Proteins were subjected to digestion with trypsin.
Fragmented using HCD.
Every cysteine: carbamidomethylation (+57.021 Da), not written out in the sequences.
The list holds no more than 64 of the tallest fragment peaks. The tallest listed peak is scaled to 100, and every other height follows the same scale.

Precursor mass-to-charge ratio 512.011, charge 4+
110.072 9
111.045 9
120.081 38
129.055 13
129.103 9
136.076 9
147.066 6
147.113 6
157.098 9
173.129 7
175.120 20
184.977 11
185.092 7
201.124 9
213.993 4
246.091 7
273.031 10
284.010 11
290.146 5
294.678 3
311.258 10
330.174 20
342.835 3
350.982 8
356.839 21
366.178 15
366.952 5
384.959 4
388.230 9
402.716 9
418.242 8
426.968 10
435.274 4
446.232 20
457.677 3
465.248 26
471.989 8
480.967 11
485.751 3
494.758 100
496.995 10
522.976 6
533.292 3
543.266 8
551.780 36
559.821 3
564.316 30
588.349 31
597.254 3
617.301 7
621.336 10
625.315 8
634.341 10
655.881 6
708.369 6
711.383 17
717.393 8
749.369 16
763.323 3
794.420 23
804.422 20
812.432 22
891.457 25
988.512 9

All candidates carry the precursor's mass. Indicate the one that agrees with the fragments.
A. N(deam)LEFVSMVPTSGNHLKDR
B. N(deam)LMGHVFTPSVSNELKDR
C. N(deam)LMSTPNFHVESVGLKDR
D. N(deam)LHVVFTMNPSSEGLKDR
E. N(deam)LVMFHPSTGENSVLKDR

D, peptide N(deam)LHVVFTMNPSSEGLKDR.

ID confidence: 99%
Explained peaks: 110.072 = imm. H, 120.081 = imm. F, 157.098 = int(PS-CO), 175.120 = y1, 185.092 = int(PS), 201.124 = a2, 246.091 = int(MN), 290.146 = y2, 294.678 = y5++, 330.174 = y9+++, 366.178 = b3, 402.716 = y7++, 418.242 = y3, 446.232 = y8++, 465.248 = b4, 485.751 = y9-H2O++, 494.758 = y9++, 543.266 = y10-NH3++, 551.780 = y10++, 564.316 = b5, 588.349 = y5, 617.301 = y11++, 711.383 = b6, 717.393 = y6, 794.420 = b7-H2O, 804.422 = y7, 812.432 = b7, 891.457 = y8, 988.512 = y9